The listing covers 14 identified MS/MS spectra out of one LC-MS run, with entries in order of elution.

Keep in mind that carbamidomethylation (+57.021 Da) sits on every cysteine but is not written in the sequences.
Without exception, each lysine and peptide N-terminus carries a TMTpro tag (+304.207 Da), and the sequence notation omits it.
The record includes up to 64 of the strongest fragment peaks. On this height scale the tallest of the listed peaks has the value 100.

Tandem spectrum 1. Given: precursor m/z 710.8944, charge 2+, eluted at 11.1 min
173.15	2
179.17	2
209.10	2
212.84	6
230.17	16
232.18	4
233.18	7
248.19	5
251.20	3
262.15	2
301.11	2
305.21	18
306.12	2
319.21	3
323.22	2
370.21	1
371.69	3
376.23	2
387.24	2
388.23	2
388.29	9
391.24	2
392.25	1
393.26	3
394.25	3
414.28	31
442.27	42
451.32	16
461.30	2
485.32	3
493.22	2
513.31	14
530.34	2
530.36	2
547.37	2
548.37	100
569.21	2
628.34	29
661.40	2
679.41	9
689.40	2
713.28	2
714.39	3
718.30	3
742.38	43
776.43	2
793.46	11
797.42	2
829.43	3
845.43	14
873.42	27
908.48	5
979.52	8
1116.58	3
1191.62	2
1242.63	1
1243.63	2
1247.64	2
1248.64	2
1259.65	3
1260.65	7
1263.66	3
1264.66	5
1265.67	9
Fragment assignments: y1+ +K at 451.32 | y2+ +P at 548.37 | y3+ +M at 679.41 | y4+ +N at 793.46 | y5+ +D at 908.48 | y6+ +A at 979.52 | b1+ +H at 442.27 | b2+ +A at 513.31 | b3+ +D at 628.34 | b4+ +N at 742.38 | b4++ at 371.69 | b5+ +M at 873.42 | y2-H2O+ at 530.36 | y3-H2O+ at 661.40 | y4-NH3+ at 776.43 | a1+ at 414.28 | a2+ at 485.32 | a4+ at 714.39 | a5+ at 845.43 | int(ADN) at 301.11 | whole tag at 305.21
ID: HADNMPK
Match confidence: near certain, 99%
Theoretical neutral mass: 1419.7790 Da | Species: Rattus norvegicus | Neutral mass: 1419.774 Da | Order taken from the database: none

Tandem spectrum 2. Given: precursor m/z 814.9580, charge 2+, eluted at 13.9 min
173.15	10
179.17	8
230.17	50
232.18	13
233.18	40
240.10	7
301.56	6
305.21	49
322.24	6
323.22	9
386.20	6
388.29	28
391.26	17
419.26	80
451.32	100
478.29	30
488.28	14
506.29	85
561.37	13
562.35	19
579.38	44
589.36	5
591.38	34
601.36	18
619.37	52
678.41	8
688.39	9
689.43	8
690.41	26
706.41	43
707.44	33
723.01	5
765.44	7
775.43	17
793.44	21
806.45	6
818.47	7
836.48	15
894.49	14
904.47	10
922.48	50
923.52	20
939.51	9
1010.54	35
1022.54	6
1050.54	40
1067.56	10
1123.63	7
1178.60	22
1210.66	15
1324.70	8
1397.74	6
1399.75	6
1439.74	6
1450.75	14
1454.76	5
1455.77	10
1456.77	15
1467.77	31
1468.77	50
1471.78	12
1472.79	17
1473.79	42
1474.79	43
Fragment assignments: y1+ +K at 451.32 | y2+ +Q at 579.38 | y3+ +Q at 707.44 | y4+ +E at 836.48 | y5+ +S at 923.52 | y6+ +S at 1010.54 | y7+ +L at 1123.63 | y8+ +S at 1210.66 | b1+ +N at 419.26 | b2+ +S at 506.29 | b3+ +L at 619.37 | b4+ +S at 706.41 | b5+ +S at 793.44 | b6+ +E at 922.48 | b7+ +Q at 1050.54 | b8+ +Q at 1178.60 | y2-H2O+ at 561.37 | y2-NH3+ at 562.35 | y3-H2O+ at 689.43 | y3-NH3+ at 690.41 | y4-H2O+ at 818.47 | b2-H2O+ at 488.28 | b3-H2O+ at 601.36 | b4-H2O+ at 688.39 | b5-H2O+ at 775.43 | b6-H2O+ at 904.47 | a1+ at 391.26 | a2+ at 478.29 | a3+ at 591.38 | a4+ at 678.41 | a5+ at 765.44 | a6+ at 894.49 | a7+ at 1022.54 | precursor-NH3++ at 806.45 | whole tag at 305.21
ID: NSLSSEQQK
Match confidence: near certain, 99%
Theoretical neutral mass: 1627.9026 Da | Species: Rattus norvegicus | Neutral mass: 1627.901 Da | Order taken from the database: none

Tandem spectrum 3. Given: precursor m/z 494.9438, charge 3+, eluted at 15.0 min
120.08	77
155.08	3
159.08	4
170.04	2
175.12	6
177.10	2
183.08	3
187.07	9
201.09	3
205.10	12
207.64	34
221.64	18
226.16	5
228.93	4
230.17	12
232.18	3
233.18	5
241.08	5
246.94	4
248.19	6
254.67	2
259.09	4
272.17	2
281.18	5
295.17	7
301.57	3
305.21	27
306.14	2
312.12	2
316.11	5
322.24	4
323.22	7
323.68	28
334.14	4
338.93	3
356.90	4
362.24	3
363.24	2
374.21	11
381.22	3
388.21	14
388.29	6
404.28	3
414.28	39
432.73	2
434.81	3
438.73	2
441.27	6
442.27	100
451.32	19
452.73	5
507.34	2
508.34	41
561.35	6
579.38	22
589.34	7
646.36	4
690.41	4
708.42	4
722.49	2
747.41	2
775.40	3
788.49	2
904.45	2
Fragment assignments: y1+ +K at 451.32 | y1++ at 226.16 | y2+ +G at 508.34 | y2++ at 254.67 | y3+ +A at 579.38 | y4+ +E at 708.42 | b1+ +H at 442.27 | b1++ at 221.64 | b2+ +F at 589.34 | b2++ at 295.17 | b3+ +G at 646.36 | b3++ at 323.68 | b4+ +E at 775.40 | b4++ at 388.21 | b5+ +E at 904.45 | b5++ at 452.73 | y4-H2O+ at 690.41 | a1+ at 414.28 | a2+ at 561.35 | a4+ at 747.41 | int(GE-CO) at 159.08 | int(FG-CO) at 177.10 | int(EA-H2O) at 183.08 | int(GE) at 187.07 | int(EA) at 201.09 | int(FG) at 205.10 | int(EE-H2O) at 241.08 | int(EE) at 259.09 | int(GEE) at 316.11 | int(FGE) at 334.14 | Imm-F at 120.08 | whole tag at 305.21
ID: HFGEEAGK
Match confidence: near certain, 99%
Theoretical neutral mass: 1481.8124 Da | Species: Rattus norvegicus | Neutral mass: 1481.810 Da | Order taken from the database: none

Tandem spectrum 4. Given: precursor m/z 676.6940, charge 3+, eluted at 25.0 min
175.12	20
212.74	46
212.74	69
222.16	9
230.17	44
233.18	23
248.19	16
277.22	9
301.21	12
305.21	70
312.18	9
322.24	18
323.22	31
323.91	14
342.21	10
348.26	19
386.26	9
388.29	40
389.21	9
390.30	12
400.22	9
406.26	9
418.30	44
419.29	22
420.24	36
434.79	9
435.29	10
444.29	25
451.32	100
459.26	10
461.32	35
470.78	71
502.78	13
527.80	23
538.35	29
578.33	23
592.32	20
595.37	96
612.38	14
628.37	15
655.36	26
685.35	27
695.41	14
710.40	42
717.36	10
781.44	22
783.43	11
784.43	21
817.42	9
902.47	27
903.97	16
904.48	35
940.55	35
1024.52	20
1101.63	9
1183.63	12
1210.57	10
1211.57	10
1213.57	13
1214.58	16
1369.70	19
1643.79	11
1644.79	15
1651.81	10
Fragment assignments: y1+ +K at 451.32 | y2+ +S at 538.35 | y3+ +G at 595.37 | y4+ +D at 710.40 | y5+ +A at 781.44 | y7+ +NE at 1024.52 | b1+ +R at 461.32 | b6++ at 502.78 | b10++ at 717.36 | b3-NH3+ at 612.38 | b6-CH4SO+ at 940.55 | b8-CH4SO+ at 1183.63 | b10-CH4SO+ at 1369.70 | precursor-CH4SO+++ at 655.36 | whole tag at 305.21
ID: RPAM(+15.99)LDNEADGSK
Match confidence: near certain, 99%
Theoretical neutral mass: 2027.0603 Da | Species: Rattus norvegicus | Neutral mass: 2027.060 Da | Order taken from the database: P2-D6, N7-E8

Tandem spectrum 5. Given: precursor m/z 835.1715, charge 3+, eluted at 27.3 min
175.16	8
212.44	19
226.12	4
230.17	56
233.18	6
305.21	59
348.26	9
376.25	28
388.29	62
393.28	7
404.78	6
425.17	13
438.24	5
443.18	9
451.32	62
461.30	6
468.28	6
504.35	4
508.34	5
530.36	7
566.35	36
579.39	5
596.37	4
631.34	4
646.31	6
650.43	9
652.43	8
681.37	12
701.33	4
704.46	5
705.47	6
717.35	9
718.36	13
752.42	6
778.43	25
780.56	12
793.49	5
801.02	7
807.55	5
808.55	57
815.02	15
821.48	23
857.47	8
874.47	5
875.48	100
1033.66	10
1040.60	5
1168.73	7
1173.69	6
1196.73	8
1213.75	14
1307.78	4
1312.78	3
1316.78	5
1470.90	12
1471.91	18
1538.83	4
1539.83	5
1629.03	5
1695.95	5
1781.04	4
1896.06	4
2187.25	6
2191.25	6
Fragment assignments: y1+ +K at 451.32 | y2+ +D at 566.35 | y3+ +D at 681.37 | y4+ +P at 778.43 | y5+ +P at 875.48 | y5++ at 438.24 | y6+ +K at 1307.78 | y9+ +PQY at 1695.95 | b1+ +A at 376.25 | b2+ +K at 808.55 | b2++ at 404.78 | b4+ +PQ at 1033.66 | b5+ +Y at 1196.73 | b6+ +K at 1629.03 | b6++ at 815.02 | y5-H2O+ at 857.47 | a1+ at 348.26 | a2+ at 780.56 | a5+ at 1168.73 | int(PQ) at 226.12 | int(PPDD) at 425.17 | int(KP) at 530.36 | int(YK) at 596.37 | int(KPQY) at 821.48 | whole tag at 305.21
ID: AKPQYKPPDDK
Match confidence: near certain, 99%
Theoretical neutral mass: 2502.4952 Da | Species: Rattus norvegicus | Neutral mass: 2502.493 Da | Order taken from the database: P3-Q4

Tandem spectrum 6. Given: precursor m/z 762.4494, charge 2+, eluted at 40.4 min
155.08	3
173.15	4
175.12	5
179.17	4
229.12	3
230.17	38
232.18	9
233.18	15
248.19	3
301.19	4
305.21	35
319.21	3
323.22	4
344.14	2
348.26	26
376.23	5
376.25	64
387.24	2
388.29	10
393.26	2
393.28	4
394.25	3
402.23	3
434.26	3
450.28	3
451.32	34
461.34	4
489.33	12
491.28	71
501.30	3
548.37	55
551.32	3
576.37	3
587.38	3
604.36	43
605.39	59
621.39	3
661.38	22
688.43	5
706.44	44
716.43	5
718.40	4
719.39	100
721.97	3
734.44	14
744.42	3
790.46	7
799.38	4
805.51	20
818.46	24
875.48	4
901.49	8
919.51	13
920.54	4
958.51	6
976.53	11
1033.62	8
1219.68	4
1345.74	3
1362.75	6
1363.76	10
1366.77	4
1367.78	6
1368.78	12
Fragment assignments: y1+ +K at 451.32 | y2+ +P at 548.37 | y3+ +G at 605.39 | y4+ +T at 706.44 | y5+ +V at 805.51 | y6+ +D at 920.54 | y7+ +L at 1033.62 | b1+ +A at 376.25 | b2+ +D at 491.28 | b3+ +L at 604.36 | b4+ +D at 719.39 | b5+ +V at 818.46 | b6+ +T at 919.51 | b7+ +G at 976.53 | y3-H2O+ at 587.38 | y4-H2O+ at 688.43 | y5-H2O++ at 394.25 | b6-H2O+ at 901.49 | b7-H2O+ at 958.51 | a1+ at 348.26 | a3+ at 576.37 | a5+ at 790.46 | int(GP) at 155.08 | int(DL) at 229.12 | int(DLD) at 344.14 | whole tag at 305.21
ID: ADLDVTGPK
Match confidence: near certain, 99%
Theoretical neutral mass: 1522.8852 Da | Species: Rattus norvegicus | Neutral mass: 1522.884 Da | Order taken from the database: none

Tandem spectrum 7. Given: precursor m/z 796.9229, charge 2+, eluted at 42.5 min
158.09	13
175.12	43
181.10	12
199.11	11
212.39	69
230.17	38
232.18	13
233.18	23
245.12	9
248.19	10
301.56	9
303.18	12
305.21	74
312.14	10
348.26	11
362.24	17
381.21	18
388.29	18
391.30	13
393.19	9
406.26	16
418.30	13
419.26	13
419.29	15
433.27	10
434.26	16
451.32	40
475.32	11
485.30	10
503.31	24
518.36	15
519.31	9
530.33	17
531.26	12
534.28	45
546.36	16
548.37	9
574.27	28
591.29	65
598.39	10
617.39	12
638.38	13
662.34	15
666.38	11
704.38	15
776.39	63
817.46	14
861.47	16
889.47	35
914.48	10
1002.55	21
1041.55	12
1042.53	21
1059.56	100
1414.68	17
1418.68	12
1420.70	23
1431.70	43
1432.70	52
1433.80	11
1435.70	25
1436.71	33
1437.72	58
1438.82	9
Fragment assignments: y1+ +R at 175.12 | y3+ +MS at 393.19 | y5+ +PT at 591.29 | y6+ +L at 704.38 | y7+ +L at 817.46 | y9+ +QN at 1059.56 | b1+ +G at 362.24 | b2+ +G at 419.26 | b3+ +D at 534.28 | b4+ +Q at 662.34 | b5+ +N at 776.39 | b6+ +L at 889.47 | b7+ +L at 1002.55 | y1-NH3+ at 158.09 | y2-NH3+ at 245.12 | y5-NH3+ at 574.27 | y8-NH3+ at 914.48 | y9-H2O+ at 1041.55 | y9-NH3+ at 1042.53 | a6+ at 861.47 | whole tag at 305.21
ID: GGDQNLLPTMSR
Match confidence: near certain, 99%
Theoretical neutral mass: 1591.8313 Da | Species: Rattus norvegicus | Neutral mass: 1591.831 Da | Order taken from the database: P8-T9, M10-S11

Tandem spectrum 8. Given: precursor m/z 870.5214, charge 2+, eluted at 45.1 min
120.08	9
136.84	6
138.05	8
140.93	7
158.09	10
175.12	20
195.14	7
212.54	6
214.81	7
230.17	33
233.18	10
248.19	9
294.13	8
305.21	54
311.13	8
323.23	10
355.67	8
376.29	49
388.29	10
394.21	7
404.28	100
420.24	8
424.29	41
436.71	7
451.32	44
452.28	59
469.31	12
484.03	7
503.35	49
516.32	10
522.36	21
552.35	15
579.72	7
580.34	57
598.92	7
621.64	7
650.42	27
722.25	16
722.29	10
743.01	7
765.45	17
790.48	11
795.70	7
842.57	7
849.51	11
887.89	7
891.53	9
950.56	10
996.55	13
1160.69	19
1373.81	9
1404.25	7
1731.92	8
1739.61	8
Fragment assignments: y1+ +K at 451.32 | y2+ +A at 522.36 | y3+ +Q at 650.42 | y5+ +AQ at 849.51 | y6+ +T at 950.56 | y8+ +PL at 1160.69 | b1+ +F at 452.28 | b2+ +Q at 580.34 | b4+ +PL at 790.48 | b5+ +T at 891.53 | a1+ at 424.29 | a2+ at 552.35 | Imm-F at 120.08 | whole tag at 305.21
ID: FQPLTAQQAK
Match confidence: near certain, 99%
Theoretical neutral mass: 1739.0227 Da | Species: Rattus norvegicus | Neutral mass: 1739.028 Da | Order taken from the database: P3-L4, A6-Q7

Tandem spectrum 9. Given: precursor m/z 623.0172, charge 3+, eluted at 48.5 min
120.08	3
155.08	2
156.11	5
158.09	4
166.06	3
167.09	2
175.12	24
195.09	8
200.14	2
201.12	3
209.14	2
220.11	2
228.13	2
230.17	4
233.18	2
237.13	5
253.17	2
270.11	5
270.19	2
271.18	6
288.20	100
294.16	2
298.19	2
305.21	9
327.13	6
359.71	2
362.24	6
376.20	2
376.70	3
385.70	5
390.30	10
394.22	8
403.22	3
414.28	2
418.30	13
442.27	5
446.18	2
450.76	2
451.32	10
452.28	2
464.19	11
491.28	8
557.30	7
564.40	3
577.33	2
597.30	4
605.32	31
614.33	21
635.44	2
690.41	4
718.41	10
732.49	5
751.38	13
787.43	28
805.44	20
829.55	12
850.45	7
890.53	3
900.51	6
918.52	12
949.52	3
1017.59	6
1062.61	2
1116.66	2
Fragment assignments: y1+ +R at 175.12 | y2+ +I at 288.20 | y5+ +PGD at 557.30 | y6+ +G at 614.33 | y7+ +H at 751.38 | y7++ at 376.20 | y8+ +V at 850.45 | y9+ +V at 949.52 | y10+ +L at 1062.61 | b1+ +G at 362.24 | b2+ +E at 491.28 | b3+ +N at 605.32 | b4+ +L at 718.41 | b5+ +S at 805.44 | b6+ +L at 918.52 | b7+ +V at 1017.59 | b8+ +V at 1116.66 | y1-NH3+ at 158.09 | y2-H2O+ at 270.19 | y2-NH3+ at 271.18 | y6-NH3+ at 597.30 | b5-H2O+ at 787.43 | b6-H2O+ at 900.51 | a3+ at 577.33 | a4+ at 690.41 | a6+ at 890.53 | int(GP) at 155.08 | int(HG-CO) at 167.09 | int(HG) at 195.09 | int(NL-CO) at 200.14 | int(LS) at 201.12 | int(VH-CO) at 209.14 | int(NL) at 228.13 | int(VH) at 237.13 | int(PGD) at 270.11 | int(VHG) at 294.16 | int(GPGD) at 327.13 | whole tag at 305.21
ID: GENLSLVVHGPGDIR
Match confidence: near certain, 99%
Theoretical neutral mass: 1866.0284 Da | Species: Rattus norvegicus | Neutral mass: 1866.030 Da | Order taken from the database: P11-D13

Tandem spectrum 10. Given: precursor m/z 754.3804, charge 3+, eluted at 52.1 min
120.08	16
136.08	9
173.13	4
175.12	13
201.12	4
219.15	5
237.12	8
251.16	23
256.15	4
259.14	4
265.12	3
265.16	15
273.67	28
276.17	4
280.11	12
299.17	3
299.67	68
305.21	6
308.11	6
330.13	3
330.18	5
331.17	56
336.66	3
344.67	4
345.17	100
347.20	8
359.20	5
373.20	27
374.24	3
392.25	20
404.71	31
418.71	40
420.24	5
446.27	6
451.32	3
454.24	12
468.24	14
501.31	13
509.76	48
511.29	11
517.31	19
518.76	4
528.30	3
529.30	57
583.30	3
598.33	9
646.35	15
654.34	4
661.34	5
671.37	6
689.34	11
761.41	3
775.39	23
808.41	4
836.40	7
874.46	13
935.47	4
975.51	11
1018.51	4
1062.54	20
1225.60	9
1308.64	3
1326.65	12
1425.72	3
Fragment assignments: y1+ +R at 175.12 | y2+ +T at 276.17 | y3+ +A at 347.20 | y4+ +V at 446.27 | y5+ +A at 517.31 | y6+ +E at 646.35 | y7+ +E at 775.39 | y8+ +V at 874.46 | y9+ +T at 975.51 | y10+ +S at 1062.54 | y11+ +Y at 1225.60 | y12+ +T at 1326.65 | y13+ +V at 1425.72 | b1+ +S at 392.25 | b2+ +H at 529.30 | b2++ at 265.16 | b3+ +C at 689.34 | b3++ at 345.17 | b4+ +F at 836.40 | b4++ at 418.71 | b5+ +V at 935.47 | b5++ at 468.24 | b6++ +T at 518.76 | y2-NH3+ at 259.14 | y3-NH3+ at 330.18 | y12-H2O+ at 1308.64 | b2-H2O+ at 511.29 | b2-H2O++ at 256.15 | b6-H2O+ at 1018.51 | b6-H2O++ at 509.76 | a2+ at 501.31 | a3+ at 661.34 | a4+ at 808.41 | int(VT-CO) at 173.13 | int(VT) at 201.12 | int(TY-CO) at 237.12 | int(TY) at 265.12 | int(CF-CO) at 280.11 | int(CF) at 308.11 | int(EEA) at 330.13 | Imm-F at 120.08 | Imm-Y at 136.08 | whole tag at 305.21
ID: SHCFVTYSTVEEAVATR
Match confidence: near certain, 99%
Theoretical neutral mass: 2260.1119 Da | Species: Rattus norvegicus | Neutral mass: 2260.119 Da | Order taken from the database: none

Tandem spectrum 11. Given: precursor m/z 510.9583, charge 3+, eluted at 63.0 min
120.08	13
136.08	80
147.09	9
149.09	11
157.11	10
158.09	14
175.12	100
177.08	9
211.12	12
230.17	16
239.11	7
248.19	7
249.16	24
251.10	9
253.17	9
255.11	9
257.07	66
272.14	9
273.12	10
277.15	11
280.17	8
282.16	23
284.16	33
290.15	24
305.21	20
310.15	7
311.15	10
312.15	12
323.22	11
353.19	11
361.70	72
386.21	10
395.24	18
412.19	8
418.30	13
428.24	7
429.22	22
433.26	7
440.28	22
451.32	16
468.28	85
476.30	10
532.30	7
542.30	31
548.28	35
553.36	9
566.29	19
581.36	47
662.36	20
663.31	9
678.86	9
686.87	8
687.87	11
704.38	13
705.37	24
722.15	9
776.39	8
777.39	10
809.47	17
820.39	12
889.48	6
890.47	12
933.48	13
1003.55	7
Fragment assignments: y1+ +R at 175.12 | y2+ +D at 290.15 | y4++ +LR at 280.17 | y5++ +Y at 361.70 | y8++ +ILD at 532.30 | b1+ +Y at 468.28 | b2+ +I at 581.36 | b4+ +LD at 809.47 | y1-H2O+ at 157.11 | y1-NH3+ at 158.09 | y2-H2O+ at 272.14 | y2-NH3+ at 273.12 | y3-H2O+ at 428.24 | y3-NH3+ at 429.22 | y4-NH3+ at 542.30 | y5-H2O+ at 704.38 | y5-NH3+ at 705.37 | y5-NH3++ at 353.19 | y6-NH3+ at 820.39 | y7-NH3+ at 933.48 | a1+ at 440.28 | a2+ at 553.36 | int(YL-CO) at 249.16 | int(YL) at 277.15 | int(YLR) at 433.26 | int(DYLR) at 548.28 | Imm-Y at 136.08 | whole tag at 305.21
ID: YILDYLRDR
Match confidence: near certain, 99%
Theoretical neutral mass: 1529.8527 Da | Species: Rattus norvegicus | Neutral mass: 1529.853 Da | Order taken from the database: L3-D4, L6-R7

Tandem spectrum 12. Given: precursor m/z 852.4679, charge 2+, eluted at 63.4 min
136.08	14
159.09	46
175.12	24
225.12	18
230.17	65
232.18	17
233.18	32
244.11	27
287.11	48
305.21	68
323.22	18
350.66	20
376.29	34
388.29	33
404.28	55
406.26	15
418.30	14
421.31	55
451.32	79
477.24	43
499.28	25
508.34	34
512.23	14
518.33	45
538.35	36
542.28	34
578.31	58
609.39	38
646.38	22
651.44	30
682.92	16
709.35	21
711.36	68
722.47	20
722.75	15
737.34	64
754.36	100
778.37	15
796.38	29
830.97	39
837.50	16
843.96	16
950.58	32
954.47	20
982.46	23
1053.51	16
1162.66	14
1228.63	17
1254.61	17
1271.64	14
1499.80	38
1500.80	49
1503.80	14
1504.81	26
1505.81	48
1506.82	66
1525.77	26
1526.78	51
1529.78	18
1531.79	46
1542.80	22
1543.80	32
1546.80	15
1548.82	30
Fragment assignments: y1+ +K at 451.32 | y2+ +G at 508.34 | y3+ +T at 609.39 | y4+ +L at 722.47 | b1+ +T at 406.26 | b3+ +GD at 578.31 | b4+ +M at 709.35 | b5+ +S at 796.38 | b6+ +W at 982.46 | b5-H2O+ at 778.37 | a6+ at 954.47 | precursor-NH3++ at 843.96 | Imm-W at 159.09 | whole tag at 305.21
ID: TGDMSWLTGK
Match confidence: near certain, 99%
Theoretical neutral mass: 1702.9209 Da | Species: Rattus norvegicus | Neutral mass: 1702.921 Da | Order taken from the database: G2-D3

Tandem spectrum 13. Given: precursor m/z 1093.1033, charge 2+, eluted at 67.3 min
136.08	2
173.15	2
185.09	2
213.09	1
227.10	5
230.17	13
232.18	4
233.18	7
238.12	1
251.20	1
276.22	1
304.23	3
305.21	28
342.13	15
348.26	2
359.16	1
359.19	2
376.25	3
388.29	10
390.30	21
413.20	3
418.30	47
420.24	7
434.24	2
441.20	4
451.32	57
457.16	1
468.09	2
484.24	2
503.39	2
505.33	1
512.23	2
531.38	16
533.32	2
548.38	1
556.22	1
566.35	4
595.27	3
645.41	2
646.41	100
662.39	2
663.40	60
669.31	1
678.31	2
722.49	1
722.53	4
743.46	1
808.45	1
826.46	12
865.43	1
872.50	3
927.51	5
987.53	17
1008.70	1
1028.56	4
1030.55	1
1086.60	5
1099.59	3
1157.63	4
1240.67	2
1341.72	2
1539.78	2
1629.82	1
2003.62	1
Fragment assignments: y1+ +K at 451.32 | y2+ +D at 566.35 | y3+ +P at 663.40 | y4+ +Y at 826.46 | y5+ +T at 927.51 | y6+ +T at 1028.56 | y7+ +A at 1099.59 | y11+ at 1539.78 | b1+ +L at 418.30 | b2+ +L at 531.38 | b3+ +D at 646.41 | b4+ +P at 743.46 | b5+ +E at 872.50 | b6+ +D at 987.53 | b7+ +V at 1086.60 | b8+ +A at 1157.63 | y4-H2O+ at 808.45 | b9-H2O+ at 1240.67 | b10-H2O+ at 1341.72 | a1+ at 390.30 | a2+ at 503.39 | int(DP-CO) at 185.09 | int(DP) at 213.09 | int(PE) at 227.10 | int(DPE) at 342.13 | int(PEDV) at 441.20 | int(DPED) at 457.16 | int(PEDVA) at 512.23 | Imm-Y at 136.08 | whole tag at 305.21
ID: LLDPEDVATTYPDK
Match confidence: very likely, 90%
Theoretical neutral mass: 2184.1811 Da | Species: Rattus norvegicus | Neutral mass: 2184.192 Da | Order taken from the database: none

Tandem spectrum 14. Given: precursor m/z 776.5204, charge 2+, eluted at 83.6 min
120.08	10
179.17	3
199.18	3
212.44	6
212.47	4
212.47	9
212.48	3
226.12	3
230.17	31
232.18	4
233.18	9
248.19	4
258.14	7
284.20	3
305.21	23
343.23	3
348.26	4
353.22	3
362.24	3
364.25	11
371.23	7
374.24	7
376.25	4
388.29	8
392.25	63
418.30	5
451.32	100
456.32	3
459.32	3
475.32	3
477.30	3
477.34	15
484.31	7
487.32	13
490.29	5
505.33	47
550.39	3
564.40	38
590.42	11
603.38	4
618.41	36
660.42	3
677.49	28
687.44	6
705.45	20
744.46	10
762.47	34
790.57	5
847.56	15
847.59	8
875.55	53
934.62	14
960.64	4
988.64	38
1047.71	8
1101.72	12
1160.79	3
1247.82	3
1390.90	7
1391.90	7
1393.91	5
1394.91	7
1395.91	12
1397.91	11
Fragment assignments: y1+ +K at 451.32 | y2+ +I at 564.40 | y3+ +L at 677.49 | y4+ +L at 790.57 | y5+ +G at 847.59 | y6+ +S at 934.62 | y7+ +L at 1047.71 | y8+ +L at 1160.79 | b1+ +S at 392.25 | b2+ +L at 505.33 | b3+ +L at 618.41 | b4+ +S at 705.45 | b5+ +G at 762.47 | b6+ +L at 875.55 | b7+ +L at 988.64 | b8+ +I at 1101.72 | b2-H2O+ at 487.32 | b4-H2O+ at 687.44 | b5-H2O+ at 744.46 | a1+ at 364.25 | a2+ at 477.34 | a3+ at 590.42 | a6+ at 847.56 | a7+ at 960.64 | int(LSG) at 258.14 | int(GLL) at 284.20 | int(LLSG) at 371.23 | whole tag at 305.21
ID: SLLSGLLIK
Match confidence: near certain, 99%
Theoretical neutral mass: 1551.0257 Da | Species: Rattus norvegicus | Neutral mass: 1551.026 Da | Order taken from the database: none

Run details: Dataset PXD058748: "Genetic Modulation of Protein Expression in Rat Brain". The specimen is from Rattus norvegicus. Conditions of this sample: material: whole brain. Proteins were proteolysed with trypsin. Acquisition: HCD on Orbitrap Fusion.